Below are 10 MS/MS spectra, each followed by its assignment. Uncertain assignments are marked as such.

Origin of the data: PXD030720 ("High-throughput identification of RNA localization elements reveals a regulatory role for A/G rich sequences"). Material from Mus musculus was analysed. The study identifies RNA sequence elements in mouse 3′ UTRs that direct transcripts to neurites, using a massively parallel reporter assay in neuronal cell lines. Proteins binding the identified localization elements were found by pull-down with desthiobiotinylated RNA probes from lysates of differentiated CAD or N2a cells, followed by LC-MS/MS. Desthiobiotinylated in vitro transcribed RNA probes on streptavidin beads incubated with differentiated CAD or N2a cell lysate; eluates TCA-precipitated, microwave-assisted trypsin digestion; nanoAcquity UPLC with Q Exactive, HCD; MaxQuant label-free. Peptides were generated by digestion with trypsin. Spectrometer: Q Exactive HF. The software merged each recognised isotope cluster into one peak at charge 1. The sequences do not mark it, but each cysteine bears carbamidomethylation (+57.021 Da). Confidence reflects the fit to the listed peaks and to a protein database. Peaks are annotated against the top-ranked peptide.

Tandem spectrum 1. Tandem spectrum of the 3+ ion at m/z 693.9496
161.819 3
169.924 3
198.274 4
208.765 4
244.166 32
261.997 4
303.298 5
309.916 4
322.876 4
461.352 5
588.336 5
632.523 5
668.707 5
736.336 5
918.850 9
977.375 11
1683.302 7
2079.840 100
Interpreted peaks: y2 244.166, y5 588.336, b15²⁺ 918.850, precursor 2079.840
Assignment: KEEEEEEDEDDDSKEPK (60%)

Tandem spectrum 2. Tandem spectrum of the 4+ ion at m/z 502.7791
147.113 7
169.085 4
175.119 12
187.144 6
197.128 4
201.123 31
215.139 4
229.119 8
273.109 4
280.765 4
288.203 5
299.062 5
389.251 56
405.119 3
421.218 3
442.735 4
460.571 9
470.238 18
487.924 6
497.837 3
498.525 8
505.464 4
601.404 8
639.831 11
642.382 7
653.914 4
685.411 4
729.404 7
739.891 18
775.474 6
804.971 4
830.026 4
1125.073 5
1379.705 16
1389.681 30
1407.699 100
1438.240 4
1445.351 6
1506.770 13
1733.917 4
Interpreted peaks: y1 175.119, y2 288.203, y3 389.251, y5 601.404, b10²⁺ 639.831, b11 1407.699, b12 1506.770, b11-H2O 1389.681, a11 1379.705, precursor-NH3⁴⁺ 498.525, int LT-CO 187.144, int LT-H2O 197.128, int EV-CO 201.123, int LT 215.139, int EV 229.119
Assignment: QREPQKRPEEEVLTLR (90%)

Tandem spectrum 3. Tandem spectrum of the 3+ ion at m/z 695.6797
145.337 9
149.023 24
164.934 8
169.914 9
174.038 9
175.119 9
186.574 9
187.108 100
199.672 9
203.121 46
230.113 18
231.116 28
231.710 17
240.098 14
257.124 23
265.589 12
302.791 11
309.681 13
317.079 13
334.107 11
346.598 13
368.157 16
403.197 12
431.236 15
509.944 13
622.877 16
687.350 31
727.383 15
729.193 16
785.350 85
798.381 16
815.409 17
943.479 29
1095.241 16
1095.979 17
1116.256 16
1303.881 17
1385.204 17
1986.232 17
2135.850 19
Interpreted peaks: y1 175.119, y3 431.236, y5 687.350, y6 815.409, y7 943.479, b2 231.116, y6-NH3 798.381, a2 203.121
Assignment: MVSALQQQQQQQQQQQR (90%)

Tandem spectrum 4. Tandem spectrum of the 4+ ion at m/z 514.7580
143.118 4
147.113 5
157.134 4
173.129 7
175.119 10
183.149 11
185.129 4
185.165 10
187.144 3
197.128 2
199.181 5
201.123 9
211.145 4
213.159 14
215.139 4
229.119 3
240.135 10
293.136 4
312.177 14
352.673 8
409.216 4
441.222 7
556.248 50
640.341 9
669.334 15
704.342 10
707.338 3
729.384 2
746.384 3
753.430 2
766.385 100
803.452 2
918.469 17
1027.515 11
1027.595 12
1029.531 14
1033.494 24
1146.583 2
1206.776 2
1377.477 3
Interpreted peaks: y1 175.119, y2 312.177, y3 441.222, y4 556.248, y5 669.334, y6 766.385, b3-H2O 240.135, int SL-CO 173.129, int PL-CO 183.149, int LT-CO 187.144, int LT-H2O 197.128, int SL 201.123, int PL 211.145, int LT 215.139, int LD 229.119
Assignment: GSLDYRPLTTADPIDEHR (90%)

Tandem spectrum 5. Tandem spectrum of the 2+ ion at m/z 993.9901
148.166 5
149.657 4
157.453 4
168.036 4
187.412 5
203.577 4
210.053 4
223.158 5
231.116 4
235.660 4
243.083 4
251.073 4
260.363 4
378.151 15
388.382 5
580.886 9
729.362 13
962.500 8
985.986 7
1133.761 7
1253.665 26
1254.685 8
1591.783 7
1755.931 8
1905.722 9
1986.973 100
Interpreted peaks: y12 1253.665, b2 231.116, b3 378.151, precursor 1986.973
Assignment: MVM(+15.99)IQDGPQNTGADKPLR (55%)

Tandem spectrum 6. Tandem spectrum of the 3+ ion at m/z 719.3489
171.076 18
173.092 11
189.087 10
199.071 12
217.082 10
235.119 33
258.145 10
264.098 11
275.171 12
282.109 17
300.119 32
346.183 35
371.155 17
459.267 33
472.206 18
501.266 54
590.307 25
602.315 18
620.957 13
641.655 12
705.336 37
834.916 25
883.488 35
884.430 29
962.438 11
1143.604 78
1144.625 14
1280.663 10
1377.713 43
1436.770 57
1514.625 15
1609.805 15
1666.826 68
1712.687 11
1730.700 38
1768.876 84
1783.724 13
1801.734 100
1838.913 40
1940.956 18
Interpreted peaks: y2 275.171, y4 501.266, y5 602.315, y8 883.488, y10 1143.604, y11 1280.663, y12 1377.713, y14 1609.805, y15 1666.826, y17 1838.913, b2 217.082, y2-NH3 258.145, b2-H2O 199.071, b3-H2O 300.119, b4-H2O 371.155, b5-H2O 472.206, a2 189.087, int TA 173.092, int PH 235.119
Assignment: ESTATGTMPHPYPALTPEQK (99%)

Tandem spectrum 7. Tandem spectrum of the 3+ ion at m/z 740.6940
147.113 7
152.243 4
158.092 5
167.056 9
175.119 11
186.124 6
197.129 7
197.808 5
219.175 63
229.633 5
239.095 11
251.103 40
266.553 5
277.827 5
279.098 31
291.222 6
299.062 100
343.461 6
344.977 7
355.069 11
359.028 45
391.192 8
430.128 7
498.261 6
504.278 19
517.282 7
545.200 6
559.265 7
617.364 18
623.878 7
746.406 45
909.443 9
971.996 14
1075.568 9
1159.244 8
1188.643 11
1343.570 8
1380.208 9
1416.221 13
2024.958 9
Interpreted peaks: y1 175.119, y3 391.192, y4 504.278, y5 617.364, y6 746.406, y9 1075.568, y10 1188.643, b2 279.098, y1-NH3 158.092, b11-H2O 1343.570, a2 251.103
Assignment: DYFEEYGKIDTIEIITDR (90%)

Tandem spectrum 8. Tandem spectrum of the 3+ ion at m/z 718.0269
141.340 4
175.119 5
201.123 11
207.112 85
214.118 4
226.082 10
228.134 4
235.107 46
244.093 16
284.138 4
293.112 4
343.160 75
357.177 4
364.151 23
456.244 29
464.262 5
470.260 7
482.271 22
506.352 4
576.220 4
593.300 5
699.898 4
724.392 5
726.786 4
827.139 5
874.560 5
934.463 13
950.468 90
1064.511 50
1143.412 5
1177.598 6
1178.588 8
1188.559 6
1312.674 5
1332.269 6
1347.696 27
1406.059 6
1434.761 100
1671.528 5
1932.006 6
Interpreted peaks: y4 482.271, y8 950.468, y9 1064.511, y10 1177.598, y12 1347.696, b2 235.107, b3 364.151, y4-H2O 464.262, y5-NH3 593.300, a2 207.112, int VN 214.118, int NE-H2O 226.082, int LN 228.134, int NE 244.093, int YE 293.112, int EVN 343.160
Assignment: AYEVNEVGILNPNEQPTHK (90%)

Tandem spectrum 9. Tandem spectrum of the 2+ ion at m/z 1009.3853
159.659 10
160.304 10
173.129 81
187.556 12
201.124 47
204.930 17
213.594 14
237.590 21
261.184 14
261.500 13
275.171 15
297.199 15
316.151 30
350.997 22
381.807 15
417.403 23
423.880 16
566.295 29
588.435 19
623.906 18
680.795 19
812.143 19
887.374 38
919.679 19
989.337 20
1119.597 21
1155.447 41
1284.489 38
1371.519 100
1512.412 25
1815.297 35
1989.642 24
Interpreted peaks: y2 275.171, y4 566.295, y9 1155.447, y10 1284.489, y11 1371.519, b2 201.124, b3 316.151, a2 173.129
Assignment: SLDSDESEDEDDDYQQK (90%)

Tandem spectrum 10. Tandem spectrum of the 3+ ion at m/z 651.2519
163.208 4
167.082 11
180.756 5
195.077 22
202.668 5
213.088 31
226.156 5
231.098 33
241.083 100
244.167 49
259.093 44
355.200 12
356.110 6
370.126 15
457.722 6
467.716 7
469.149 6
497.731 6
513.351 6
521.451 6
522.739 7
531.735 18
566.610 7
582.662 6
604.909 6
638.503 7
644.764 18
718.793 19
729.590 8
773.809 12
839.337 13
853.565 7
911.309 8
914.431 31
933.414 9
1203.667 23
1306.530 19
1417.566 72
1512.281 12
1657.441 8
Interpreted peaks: y2 244.167, y8 933.414, y9²⁺ 531.735, y11 1306.530, b2 259.093, y2-H2O 226.156, y3-H2O 355.200, y11-H2O²⁺ 644.764, y12-H2O 1417.566, y13-H2O²⁺ 773.809, b2-H2O 241.083, b3-H2O 370.126, a2 231.098
Assignment: EEEEEEDEDDDSKEPK (90%)